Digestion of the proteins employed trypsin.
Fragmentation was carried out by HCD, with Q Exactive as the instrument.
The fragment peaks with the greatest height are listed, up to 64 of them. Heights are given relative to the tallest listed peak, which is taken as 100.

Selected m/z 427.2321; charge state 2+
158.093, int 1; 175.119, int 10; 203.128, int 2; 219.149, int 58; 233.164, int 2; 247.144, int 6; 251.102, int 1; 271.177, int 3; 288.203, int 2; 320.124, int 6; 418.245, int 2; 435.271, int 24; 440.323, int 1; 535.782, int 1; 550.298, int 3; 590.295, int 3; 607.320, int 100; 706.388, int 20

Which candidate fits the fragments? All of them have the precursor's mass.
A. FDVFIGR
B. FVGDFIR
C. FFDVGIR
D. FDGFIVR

B.

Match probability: 99%
Annotated peaks: y1 at 175.119; y2 at 288.203; y3 at 435.271; y4 at 550.298; y5 at 607.320; y6 at 706.388; b2 at 247.144; y1-NH3 at 158.093; y2-NH3 at 271.177; y3-NH3 at 418.245; y5-NH3 at 590.295; a2 at 219.149; int GDF at 320.124